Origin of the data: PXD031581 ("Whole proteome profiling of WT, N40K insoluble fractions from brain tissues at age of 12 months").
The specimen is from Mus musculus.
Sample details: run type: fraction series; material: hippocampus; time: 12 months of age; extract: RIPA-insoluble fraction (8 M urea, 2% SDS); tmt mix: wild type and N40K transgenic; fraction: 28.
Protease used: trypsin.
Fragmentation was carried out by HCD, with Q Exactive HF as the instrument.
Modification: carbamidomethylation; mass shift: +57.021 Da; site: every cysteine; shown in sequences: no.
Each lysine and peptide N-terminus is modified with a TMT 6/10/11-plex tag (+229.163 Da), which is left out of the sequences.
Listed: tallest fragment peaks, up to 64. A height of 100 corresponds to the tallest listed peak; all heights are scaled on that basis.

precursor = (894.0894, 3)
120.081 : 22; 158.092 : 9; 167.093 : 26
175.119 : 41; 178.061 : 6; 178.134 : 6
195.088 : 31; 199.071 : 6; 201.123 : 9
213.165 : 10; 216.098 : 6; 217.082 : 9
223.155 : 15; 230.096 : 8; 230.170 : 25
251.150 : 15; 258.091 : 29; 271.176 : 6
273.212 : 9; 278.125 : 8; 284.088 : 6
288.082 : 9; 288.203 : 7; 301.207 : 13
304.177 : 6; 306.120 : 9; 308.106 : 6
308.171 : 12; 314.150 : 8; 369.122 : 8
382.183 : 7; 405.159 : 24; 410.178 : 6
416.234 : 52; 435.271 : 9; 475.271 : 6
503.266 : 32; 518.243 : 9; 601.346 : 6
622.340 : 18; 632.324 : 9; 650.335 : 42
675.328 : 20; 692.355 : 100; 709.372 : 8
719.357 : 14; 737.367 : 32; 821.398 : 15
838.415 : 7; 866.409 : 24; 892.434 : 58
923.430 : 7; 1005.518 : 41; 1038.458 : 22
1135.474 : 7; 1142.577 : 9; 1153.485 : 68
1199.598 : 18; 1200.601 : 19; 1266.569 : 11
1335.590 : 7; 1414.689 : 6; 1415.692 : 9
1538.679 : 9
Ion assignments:
m/z 175.12: y1 +R
m/z 288.20: y2 +L
m/z 435.27: y3 +F
m/z 692.36: y5 +PC
m/z 821.40: y6 +E
m/z 892.43: y7 +A
m/z 1005.52: y8 +L
m/z 1142.58: y9 +H
m/z 1199.60: y10 +G
m/z 1414.69: y12 +SQ
m/z 301.21: b1 +A
m/z 416.23: b2 +D
m/z 503.27: b3 +S
m/z 650.34: b4 +F
m/z 737.37: b5 +S
m/z 866.41: b6 +E
m/z 923.43: b7 +G
m/z 1038.46: b8 +D
m/z 1153.49: b9 +D
m/z 1266.57: b10 +L
m/z 1538.68: b13 +SQG
m/z 158.09: y1-NH3
m/z 271.18: y2-NH3
m/z 675.33: y5-NH3
m/z 632.32: b4-H2O
m/z 719.36: b5-H2O
m/z 1135.47: b9-H2O
m/z 1335.59: b11-H2O
m/z 273.21: a1
m/z 475.27: a3
m/z 622.34: a4
m/z 709.37: a5
m/z 838.42: a6
m/z 167.09: internal GH-CO
m/z 195.09: internal GH
m/z 199.07: internal SE-H2O
m/z 201.12: internal LS
m/z 216.10: internal SQ
m/z 217.08: internal SE
m/z 223.16: internal HL-CO
m/z 230.10: internal PC-CO
m/z 251.15: internal HL
m/z 258.09: internal PC
m/z 288.08: internal GDD
m/z 308.11: internal CF
m/z 308.17: internal GHL
m/z 405.16: internal PCF
m/z 410.18: internal SQGH
m/z 518.24: internal PCFL
m/z 120.08: Imm-F
m/z 230.17: cleaved tag
m/z 1200.60: y10 isotope
m/z 1415.69: y12 isotope
Peptide call: ADSFSEGDDLSQGHLAEPCFLR
Estimated confidence: 99%
Explained intensity: 93%
Backbone bonds with an ion: 19 of 21
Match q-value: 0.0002
Species: Mus musculus
Order taken from the database: S11-Q12, P18-C19